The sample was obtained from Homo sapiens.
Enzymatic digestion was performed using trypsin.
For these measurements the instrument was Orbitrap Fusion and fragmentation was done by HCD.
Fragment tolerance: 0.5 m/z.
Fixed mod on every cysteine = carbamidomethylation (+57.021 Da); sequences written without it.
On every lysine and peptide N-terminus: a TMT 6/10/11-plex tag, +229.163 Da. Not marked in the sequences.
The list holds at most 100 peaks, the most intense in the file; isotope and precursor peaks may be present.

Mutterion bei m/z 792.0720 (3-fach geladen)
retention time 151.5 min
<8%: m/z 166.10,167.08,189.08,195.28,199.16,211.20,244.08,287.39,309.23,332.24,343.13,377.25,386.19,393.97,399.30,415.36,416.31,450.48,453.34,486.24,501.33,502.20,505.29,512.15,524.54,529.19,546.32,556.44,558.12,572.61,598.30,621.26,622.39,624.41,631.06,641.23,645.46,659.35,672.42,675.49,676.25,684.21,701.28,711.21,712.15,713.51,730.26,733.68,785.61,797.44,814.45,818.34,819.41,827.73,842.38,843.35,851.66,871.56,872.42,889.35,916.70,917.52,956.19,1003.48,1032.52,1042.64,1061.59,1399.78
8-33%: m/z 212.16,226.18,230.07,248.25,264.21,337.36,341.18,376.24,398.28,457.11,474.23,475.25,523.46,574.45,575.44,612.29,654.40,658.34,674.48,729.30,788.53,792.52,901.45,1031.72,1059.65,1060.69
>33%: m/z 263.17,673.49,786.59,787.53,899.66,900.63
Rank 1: GTSVVLICPQDGMEAIPNPF
How sure: 0.99
Mods: only the fixed ones | Chemical formula: C102[13C]4H169N24[15N]O32S2 | Precursor mass error: +1.3 ppm | Share of listed intensity explained: 47% | Bond coverage: 11 of 19 | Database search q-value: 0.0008 | Species: Homo sapiens | Measured neutral mass: 2373.194 Da | Specificity: one end was not made by the enzyme
Assignments:
- y1, 166.10
- y2, 263.17
- b1, 287.39
- b5²⁺, 337.36
- y4, 474.23
- b4-H2O, 556.44
- b4, 574.45
- b4 isotope, 575.44
- y6, 658.34
- y6 isotope, 659.35
- b5, 673.49
- b5 isotope, 674.48
- b12²⁺ or y13-H2O²⁺, 729.30
- b6, 786.59
- b7, 899.66
- a8, 1031.72
- b8, 1059.65
- b8 isotope, 1060.69
- b11, 1399.78